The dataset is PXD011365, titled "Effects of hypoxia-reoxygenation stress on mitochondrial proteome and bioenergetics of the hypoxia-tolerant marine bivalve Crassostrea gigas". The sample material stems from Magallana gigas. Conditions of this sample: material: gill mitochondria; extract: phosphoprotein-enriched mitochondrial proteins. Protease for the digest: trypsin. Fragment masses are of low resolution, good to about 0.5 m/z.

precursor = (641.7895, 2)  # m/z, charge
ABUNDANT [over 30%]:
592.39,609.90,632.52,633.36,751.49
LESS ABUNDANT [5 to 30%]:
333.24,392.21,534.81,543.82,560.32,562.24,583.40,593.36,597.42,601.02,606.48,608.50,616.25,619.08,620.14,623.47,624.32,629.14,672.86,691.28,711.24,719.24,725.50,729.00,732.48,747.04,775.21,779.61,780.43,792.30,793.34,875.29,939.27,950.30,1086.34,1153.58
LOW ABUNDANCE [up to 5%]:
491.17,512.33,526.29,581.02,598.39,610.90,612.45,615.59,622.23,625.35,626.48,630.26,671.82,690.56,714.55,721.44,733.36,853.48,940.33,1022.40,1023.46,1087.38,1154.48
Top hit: VPFM(ox)TENDSAR
Confidence: firm
Competing matches: -
Modifications: oxidation on M4
Elemental formula: C53H83N15O20S
Precursor mass error: -1.2 ppm
Explained intensity: 39%
Cleavages seen: 6 of 10
Neutral mass: 1281.564 Da
Order not shown by the fragments: V1-P2, N7-D8, S9-R11
Labelled peaks:
mz,ion
333.24,y3
491.17,b4
534.81,y9-H2O(2+)
543.82,y9(2+)
562.24,y5
583.40,y10-H2O(2+)
592.39,b5 or y10(2+)
632.52,precursor-H2O(2+)
691.28,y6
721.44,b6
775.21,y7-NH3
792.30,y7
793.34,y7 isotope
939.27,y8
940.33,y8 isotope
950.30,b8
1086.34,y9
1087.38,y9 isotope